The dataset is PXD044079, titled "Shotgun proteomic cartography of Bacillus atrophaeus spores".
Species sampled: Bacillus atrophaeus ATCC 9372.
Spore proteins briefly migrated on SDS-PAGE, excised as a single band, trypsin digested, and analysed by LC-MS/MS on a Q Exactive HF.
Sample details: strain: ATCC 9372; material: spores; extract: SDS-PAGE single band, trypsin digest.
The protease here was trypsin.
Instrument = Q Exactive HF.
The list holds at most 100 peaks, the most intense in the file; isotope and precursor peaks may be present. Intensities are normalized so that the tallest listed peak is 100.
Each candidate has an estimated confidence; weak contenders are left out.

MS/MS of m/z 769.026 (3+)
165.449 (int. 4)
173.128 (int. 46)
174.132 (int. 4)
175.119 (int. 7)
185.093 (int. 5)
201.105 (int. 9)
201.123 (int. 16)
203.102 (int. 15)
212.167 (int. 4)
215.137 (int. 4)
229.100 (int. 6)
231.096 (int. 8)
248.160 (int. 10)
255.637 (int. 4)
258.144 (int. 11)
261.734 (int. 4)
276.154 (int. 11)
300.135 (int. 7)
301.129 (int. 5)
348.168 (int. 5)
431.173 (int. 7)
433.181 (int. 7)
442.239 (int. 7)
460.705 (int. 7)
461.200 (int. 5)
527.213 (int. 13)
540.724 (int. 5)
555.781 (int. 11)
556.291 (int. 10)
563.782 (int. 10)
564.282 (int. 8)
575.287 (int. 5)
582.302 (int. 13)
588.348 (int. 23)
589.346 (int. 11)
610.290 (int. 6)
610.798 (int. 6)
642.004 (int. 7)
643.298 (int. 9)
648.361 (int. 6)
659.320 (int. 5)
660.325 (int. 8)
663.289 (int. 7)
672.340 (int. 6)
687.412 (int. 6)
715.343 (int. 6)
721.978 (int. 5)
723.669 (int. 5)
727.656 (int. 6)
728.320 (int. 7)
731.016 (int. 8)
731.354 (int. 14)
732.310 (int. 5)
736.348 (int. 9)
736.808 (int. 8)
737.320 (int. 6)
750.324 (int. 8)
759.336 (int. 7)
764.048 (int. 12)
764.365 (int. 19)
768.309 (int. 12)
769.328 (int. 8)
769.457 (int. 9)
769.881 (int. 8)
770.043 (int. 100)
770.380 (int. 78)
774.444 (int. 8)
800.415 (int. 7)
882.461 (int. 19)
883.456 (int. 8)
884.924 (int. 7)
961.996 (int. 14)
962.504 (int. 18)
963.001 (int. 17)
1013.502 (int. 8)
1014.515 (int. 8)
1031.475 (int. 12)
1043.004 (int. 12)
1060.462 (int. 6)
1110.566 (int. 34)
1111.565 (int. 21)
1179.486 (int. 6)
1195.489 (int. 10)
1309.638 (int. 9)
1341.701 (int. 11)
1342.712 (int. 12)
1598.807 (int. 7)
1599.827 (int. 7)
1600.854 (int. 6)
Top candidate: ANSGHPGM[+15.9949]PMGAAPMAYTLWTK - 0.70 / ANSGHPGMPM[+15.9949]GAAPMAYTLWTK - 0.15
The fragments leave the site open.
Protein match: Transketolase (BATR1942_06975, A0ABM5LWU4)
Position in protein: 23-44
Organism: Bacillus atrophaeus
Measured neutral mass: 2304.056 Da
Ion assignments for the first candidate:
| m/z | ion |
|---|---|
| 1110.566 | y9 |
| 1111.565 | y9 isotope |
| 882.461 | y7 |
| 582.302 | y10-H2O++ |
| 527.213 | b11++ |
| 555.781 | y9++ |
| 248.160 | y2 |
| 1195.489 | b13 |
| 1309.638 | y12 |
| 1013.502 | y8 |
| 433.181 | b9++ |
| 1060.462 | y20++ |
| 648.361 | y5 |